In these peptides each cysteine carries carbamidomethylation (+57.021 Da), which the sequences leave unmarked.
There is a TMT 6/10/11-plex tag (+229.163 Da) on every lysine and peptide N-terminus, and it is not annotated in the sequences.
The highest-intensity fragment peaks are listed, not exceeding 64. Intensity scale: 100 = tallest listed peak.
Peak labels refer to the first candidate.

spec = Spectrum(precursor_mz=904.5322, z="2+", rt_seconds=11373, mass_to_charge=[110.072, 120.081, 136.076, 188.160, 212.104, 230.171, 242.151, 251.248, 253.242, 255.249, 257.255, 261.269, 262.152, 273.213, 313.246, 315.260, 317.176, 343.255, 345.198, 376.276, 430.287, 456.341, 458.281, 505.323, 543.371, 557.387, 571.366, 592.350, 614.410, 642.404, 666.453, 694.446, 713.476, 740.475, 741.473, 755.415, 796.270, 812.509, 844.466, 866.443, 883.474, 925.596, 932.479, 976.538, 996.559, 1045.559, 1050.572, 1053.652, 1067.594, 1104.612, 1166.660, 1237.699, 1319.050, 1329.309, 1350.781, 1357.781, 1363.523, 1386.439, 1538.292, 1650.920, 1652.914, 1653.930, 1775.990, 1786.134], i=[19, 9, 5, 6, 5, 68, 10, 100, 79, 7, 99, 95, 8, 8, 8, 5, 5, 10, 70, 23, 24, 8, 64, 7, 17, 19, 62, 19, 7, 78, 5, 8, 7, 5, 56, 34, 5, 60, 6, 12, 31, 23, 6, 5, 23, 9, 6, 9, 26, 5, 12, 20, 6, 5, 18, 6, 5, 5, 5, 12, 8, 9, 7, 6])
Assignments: 642.404 = b4 | 345.198 = b1 | 230.171 = intact tag | 458.281 = b2 | 571.366 = b3 | 812.509 = b6 | 741.473 = b5 | 755.415 = y4 | 883.474 = y5 | 1067.594 = y7 | 430.287 = a2 | 925.596 = b7 | 376.276 = y1 | 996.559 = y6 | 1237.699 = y9 | 592.350 = y3 | 1350.781 = y10 | 543.371 = a3 | 866.443 = y5-NH3 | 1166.660 = y8 | 242.151 = int. IQ | 1053.652 = b8 | 713.476 = a5 | 505.323 = y2 | 614.410 = a4 | 1050.572 = y7-NH3 | 136.076 = Y immonium
Best match: DLIAVAIQYSEK [high, 99%]
Chemical formula: C77[13C]8H140N16[15N]2O24 | Theoretical neutral mass: 1807.0497 Da | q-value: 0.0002 | Protein: Dolichyl-diphosphooligosaccharide--protein glycosyltransferase subunit 1 (MGAL_10B066712, A0A8B6DCU4) | Taxon: Mytilus galloprovincialis | Precursor neutral mass: 1807.050 Da

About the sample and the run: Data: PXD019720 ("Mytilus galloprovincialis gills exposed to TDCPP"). Sample species: Mytilus galloprovincialis. Sample conditions: run type: fraction series; material: gills; mixed conditions: control, solvent control (acetone) and TDCPP 10 µg/L at 7 and 28 days; extract: high pH reversed-phase peptide fraction; fraction: fraction 6. The enzyme used for digestion was trypsin. Instrument for these spectra: LTQ Orbitrap Elite.